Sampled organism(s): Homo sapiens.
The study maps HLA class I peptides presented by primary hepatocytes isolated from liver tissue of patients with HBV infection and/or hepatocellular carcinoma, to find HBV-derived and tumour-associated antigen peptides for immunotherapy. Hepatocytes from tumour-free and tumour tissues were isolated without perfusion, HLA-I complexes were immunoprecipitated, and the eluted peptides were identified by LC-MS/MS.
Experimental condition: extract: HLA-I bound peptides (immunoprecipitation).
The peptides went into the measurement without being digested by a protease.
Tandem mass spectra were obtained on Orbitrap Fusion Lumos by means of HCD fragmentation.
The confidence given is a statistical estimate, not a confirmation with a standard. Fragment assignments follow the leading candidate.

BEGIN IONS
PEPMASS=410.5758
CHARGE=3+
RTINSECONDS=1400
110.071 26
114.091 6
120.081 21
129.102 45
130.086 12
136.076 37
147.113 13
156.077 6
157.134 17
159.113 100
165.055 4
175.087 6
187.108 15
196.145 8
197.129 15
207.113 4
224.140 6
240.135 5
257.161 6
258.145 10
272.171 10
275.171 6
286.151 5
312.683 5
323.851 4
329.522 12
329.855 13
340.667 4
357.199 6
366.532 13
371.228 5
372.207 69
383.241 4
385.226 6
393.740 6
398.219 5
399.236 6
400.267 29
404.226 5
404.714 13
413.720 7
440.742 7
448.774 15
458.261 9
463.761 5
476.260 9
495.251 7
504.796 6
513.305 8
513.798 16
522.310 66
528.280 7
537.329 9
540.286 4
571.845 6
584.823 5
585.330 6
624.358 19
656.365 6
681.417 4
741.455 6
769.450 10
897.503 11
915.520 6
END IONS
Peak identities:
147.113 y1
275.171 y2
681.417 y5
448.774 y7++
522.310 y8++
571.845 y9++
187.108 b2
129.102 y1-H2O
130.086 y1-NH3
257.161 y2-H2O
258.145 y2-NH3
371.228 y3-NH3
513.305 y8-H2O++
513.798 y8-NH3++
159.113 a2
110.071 imm. H
120.081 imm. F
Proposed peptide: SVFSKRHLQK (high)
Modifications: none
Elemental formula: C55H92N18O14
Explained intensity: 44%
Bond coverage: 6 of 9
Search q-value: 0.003
Protein match: Tyrosine aminotransferase (TAT, P17735)
Protein positions: 223-232